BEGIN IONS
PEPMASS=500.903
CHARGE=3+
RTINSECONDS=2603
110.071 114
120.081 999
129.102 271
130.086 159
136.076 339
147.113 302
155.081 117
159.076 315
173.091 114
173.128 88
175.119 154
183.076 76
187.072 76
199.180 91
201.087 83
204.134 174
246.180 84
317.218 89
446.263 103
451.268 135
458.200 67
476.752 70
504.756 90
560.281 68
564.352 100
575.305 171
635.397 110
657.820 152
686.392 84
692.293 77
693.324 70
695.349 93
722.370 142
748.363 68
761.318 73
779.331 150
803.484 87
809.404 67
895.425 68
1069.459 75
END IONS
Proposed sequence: DADRFSSFEEAVK (confidence 99%)
Mods: none; Molecular formula: C65H97N17O24; Explained intensity: 62%; Bond coverage: 9 of 12; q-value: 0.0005; Peptide ends: one end was not made by the enzyme; Order taken from the database: D1-A2, D3-R4, F5-S6
Annotation:
147.113 → y1
246.180 → y2
317.218 → y3
446.263 → y4
575.305 → y5
722.370 → y6
809.404 → y7
657.820 → y11++
187.072 → b2
458.200 → b4
692.293 → b6
779.331 → b7
129.102 → y1-H2O
130.086 → y1-NH3
761.318 → b7-H2O
159.076 → a2
173.091 → int. EA-CO
183.076 → int. EA-H2O
201.087 → int. EA
120.081 → immonium F

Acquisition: The study covers Homo sapiens and Mus musculus. The sample: strain: C57BL/6; material: cerebellum; genotype: Sacs knockout; extract: whole tissue lysate (8 M urea); method: Orbitrap Exploris 480. The sample was digested using trypsin. Fragmented using HCD.